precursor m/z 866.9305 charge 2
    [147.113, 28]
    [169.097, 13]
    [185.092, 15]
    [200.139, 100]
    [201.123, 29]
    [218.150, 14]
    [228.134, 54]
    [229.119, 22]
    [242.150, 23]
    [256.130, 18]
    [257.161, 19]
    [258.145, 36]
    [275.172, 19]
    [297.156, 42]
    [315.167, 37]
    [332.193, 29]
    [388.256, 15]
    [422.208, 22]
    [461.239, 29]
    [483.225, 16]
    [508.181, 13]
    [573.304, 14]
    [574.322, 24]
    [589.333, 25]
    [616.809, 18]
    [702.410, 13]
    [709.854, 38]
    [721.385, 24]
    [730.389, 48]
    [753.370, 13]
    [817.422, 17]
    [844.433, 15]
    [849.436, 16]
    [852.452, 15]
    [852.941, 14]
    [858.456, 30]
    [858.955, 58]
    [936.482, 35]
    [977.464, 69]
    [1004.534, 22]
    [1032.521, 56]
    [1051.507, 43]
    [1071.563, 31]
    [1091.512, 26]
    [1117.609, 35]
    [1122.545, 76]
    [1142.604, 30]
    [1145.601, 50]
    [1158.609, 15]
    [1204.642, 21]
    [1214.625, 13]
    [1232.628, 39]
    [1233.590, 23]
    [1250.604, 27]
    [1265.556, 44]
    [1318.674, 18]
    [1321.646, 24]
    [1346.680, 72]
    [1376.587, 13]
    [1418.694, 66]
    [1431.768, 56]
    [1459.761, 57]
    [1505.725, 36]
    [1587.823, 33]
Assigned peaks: a2 200.139 | y10 1122.545 | y13 1418.694 | b2 228.134 | y9 1051.507 | b3-18 297.156 | y13^2 709.854 | b3 315.167 | y14 1505.725 | y8 936.482 | y4 461.239 | y2-17 201.123 | y3 332.193 | y1 147.113 | y11 1250.604 | y12 1321.646 | y5 574.322 | y6 721.385 | y11-17 1233.590 | internal SPA 256.130 | internal SP 185.092 | y2 218.150 | internal PA 169.097 | y14^2 753.370
Leading candidate: (+57.02)-GLSPAQADSQFLENAK, probability 0.70 or something unlisted, probability 0.30
Measured neutral mass: 1731.846 Da

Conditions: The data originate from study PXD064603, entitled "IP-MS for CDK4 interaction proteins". Organism(s): Homo sapiens. Experimental condition: strain: HEK-293T; material: cells; genotype: Flag empty vector; treatment: anti-Flag immunoprecipitation; time: 48 h after transfection; extract: Flag M2-agarose pull-down, SDS-PAGE. Digest: trypsin. The instrument was Orbitrap Fusion Lumos, and the fragmentation method was HCD.